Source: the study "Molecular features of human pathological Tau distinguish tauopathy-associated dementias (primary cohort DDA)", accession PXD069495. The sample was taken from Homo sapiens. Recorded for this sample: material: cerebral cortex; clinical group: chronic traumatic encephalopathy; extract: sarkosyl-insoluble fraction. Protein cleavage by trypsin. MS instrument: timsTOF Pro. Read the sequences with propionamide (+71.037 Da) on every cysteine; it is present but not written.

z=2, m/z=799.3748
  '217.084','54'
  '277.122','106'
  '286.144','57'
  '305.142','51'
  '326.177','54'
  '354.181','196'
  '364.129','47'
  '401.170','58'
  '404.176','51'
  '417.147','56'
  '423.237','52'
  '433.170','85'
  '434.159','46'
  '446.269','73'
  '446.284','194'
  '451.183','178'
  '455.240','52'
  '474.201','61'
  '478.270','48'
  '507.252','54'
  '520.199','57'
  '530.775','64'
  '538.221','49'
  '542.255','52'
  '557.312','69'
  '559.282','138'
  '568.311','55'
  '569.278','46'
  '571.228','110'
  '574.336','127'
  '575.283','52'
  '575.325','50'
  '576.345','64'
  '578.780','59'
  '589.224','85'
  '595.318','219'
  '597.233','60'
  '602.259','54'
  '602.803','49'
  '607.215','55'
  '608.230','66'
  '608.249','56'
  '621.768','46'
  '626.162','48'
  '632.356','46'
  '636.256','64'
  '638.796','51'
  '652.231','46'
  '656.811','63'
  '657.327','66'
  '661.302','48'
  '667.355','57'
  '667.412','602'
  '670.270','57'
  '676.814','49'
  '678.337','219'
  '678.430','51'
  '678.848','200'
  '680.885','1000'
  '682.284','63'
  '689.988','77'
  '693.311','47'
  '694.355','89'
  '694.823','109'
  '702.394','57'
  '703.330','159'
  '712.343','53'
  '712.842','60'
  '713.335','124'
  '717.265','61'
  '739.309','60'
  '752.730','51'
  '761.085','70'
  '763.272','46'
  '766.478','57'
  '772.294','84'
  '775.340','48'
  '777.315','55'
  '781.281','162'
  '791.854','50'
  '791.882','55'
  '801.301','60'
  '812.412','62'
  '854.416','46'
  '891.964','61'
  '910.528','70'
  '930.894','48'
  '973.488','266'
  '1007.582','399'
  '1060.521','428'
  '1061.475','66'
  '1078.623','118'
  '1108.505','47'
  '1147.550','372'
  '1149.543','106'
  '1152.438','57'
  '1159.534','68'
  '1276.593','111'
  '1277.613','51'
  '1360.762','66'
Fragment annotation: 433.170 [b4-H2O], 446.269 [y3], 451.183 [b4], 520.199 [b5-H2O], 530.775 [y8^2+], 538.221 [b5], 557.312 [y4-NH3], 574.336 [y4], 638.796 [y10^2+], 702.394 [y5], 703.330 [y11-H2O^2+], 712.343 [y11^2+], 712.842 [y11^2+ 13C], 781.281 [b7-H2O], 973.488 [y7], 1060.521 [y8], 1147.550 [y9], 1276.593 [y10]
Peptide: SSFESSCPQQWIK (0.99)
Calculated monoisotopic mass: 1596.7242 Da
Error: +6.8 ppm
Bonds covered: 8 of 12
Protein match: Cytochrome c oxidase assembly factor 6 homolog (COA6, Q5JTJ3)
Organism: Homo sapiens